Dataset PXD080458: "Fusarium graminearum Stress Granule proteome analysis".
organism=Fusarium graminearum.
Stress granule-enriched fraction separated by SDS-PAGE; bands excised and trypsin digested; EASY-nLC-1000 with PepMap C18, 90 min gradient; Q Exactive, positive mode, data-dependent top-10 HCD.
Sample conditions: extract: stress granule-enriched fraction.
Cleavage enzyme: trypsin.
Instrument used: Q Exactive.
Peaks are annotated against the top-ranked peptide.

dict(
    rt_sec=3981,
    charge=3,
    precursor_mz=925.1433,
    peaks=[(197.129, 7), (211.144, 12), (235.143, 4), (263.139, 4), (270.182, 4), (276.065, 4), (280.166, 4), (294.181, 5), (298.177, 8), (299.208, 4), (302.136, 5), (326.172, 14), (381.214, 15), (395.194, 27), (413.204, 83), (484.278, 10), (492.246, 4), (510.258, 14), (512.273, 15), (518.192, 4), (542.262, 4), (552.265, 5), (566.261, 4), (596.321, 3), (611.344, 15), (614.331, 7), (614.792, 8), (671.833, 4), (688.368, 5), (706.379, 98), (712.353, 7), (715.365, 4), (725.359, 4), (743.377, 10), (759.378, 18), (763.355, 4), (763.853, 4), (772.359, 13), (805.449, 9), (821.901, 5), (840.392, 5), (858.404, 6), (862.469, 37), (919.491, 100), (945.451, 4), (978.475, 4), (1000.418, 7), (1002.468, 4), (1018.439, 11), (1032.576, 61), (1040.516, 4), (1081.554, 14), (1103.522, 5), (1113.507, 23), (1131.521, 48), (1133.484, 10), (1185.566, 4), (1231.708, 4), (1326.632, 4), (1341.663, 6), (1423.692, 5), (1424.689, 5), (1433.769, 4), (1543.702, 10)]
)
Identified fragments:
294.181 → y2
381.214 → y3
510.258 → y4
706.379 → y6
805.449 → y7
862.469 → y8
919.491 → y9
1032.576 → y10
614.331 → b5
743.377 → b6
858.404 → b7
1018.439 → b8
1131.521 → b9
566.261 → b9^2
614.792 → b10^2
1341.663 → b11
1543.702 → b13
772.359 → b13^2
821.901 → b14^2
492.246 → y4-H2O
688.368 → y6-H2O
596.321 → b5-H2O
725.359 → b6-H2O
840.392 → b7-H2O
1000.418 → b8-H2O
1113.507 → b9-H2O
763.355 → b13-H2O^2
763.853 → b13-NH3^2
1103.522 → a9
197.129 → int. VP
211.144 → int. LP
270.182 → int. VIG
276.065 → int. DC(+57.02)
280.166 → int. PLS-H2O
298.177 → int. PLS
302.136 → int. SDV
326.172 → int. PVE
413.204 → int. PLSD
512.273 → int. PLSDV
518.192 → int. LEDC(+57.02)
611.344 → int. PLSDVV
Top candidate: EGWKLEDC(+57.02)LPLSDVVIGGVPVESFK (firm, 99%)
Modifications: carbamidomethylation on C8
Elemental formula: C126H197N29O39S
Monoisotopic mass: 2772.4044 Da
Cleavages seen: 17 of 24
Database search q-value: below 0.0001
Organism: Gibberella zeae
Observed mass: 2772.408 Da
Order taken from the database: E1-L5, S12-D13, P20-V21, F24-K25